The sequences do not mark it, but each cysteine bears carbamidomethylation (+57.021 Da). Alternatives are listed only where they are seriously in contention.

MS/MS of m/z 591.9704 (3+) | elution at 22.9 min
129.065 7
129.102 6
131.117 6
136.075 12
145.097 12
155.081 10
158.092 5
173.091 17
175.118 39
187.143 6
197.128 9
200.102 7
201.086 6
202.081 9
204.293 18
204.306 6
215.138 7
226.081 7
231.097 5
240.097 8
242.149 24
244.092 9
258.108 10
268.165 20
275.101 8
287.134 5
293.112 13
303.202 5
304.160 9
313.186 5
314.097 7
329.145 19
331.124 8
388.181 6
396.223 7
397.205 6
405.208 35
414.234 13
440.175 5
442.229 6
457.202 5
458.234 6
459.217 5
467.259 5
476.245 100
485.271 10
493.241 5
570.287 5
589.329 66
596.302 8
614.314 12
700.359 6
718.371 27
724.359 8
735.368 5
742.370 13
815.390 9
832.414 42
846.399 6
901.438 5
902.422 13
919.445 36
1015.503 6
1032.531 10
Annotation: {"y1 +R": 175.12, "y2 +E": 304.16, "y3 +T": 405.21, "y4 +A": 476.25, "y5 +L": 589.33, "y6 +E": 718.37, "y7 +N": 832.41, "y8 +S": 919.45, "y9 +L": 1032.53, "b2 +AT": 173.09, "b4 +LQ": 414.23, "b5 +A": 485.27, "b6 +E": 614.31, "b7 +Q": 742.37, "y1-NH3": 158.09, "y2-NH3": 287.13, "y3-NH3": 388.18, "y4-H2O": 458.23, "y4-NH3": 459.22, "y6-H2O": 700.36, "y7-NH3": 815.39, "y8-H2O": 901.44, "y8-NH3": 902.42, "y9-NH3": 1015.50, "b2-H2O": 155.08, "b3-H2O": 268.17, "b4-H2O": 396.22, "b4-NH3": 397.21, "b5-H2O": 467.26, "b6-H2O": 596.30, "b7-H2O": 724.36, "a2": 145.10, "internal-TL-CO": 187.14, "internal-TL-H2O": 197.13, "internal-QA": 200.10, "internal-AE": 201.09, "internal-SN": 202.08, "internal-TL": 215.14, "internal-NE-H2O": 226.08, "internal-TE": 231.10, "internal-EQ-H2O": 240.10, "internal-LQ": 242.15, "internal-NE": 244.09, "internal-EQ": 258.11, "internal-LQA": 313.19, "internal-QAE": 329.15, "internal-SNE": 331.12, "internal-LQAE": 442.23, "internal-QAEQ": 457.20}
Leading candidate: ATLQAEQLSNELATER, near certain
Modifications: none
Error: -0.6 ppm
Bond coverage: 13 of 15
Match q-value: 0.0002
Protein: Myosin-11 (Myh11, O08638)
Order not fixed by the main ion series: A1-T2, L3-Q4

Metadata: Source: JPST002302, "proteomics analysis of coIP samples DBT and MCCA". The sample analysed here came from Mus musculus. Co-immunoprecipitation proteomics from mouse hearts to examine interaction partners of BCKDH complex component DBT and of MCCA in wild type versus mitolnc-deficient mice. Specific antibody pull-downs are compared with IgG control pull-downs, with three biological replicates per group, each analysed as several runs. Conditions of this sample: genotype: wild type; treatment: anti-MCCA antibody pull-down. Proteins were cut into peptides with trypsin. Data were collected with HCD fragmentation on Q Exactive.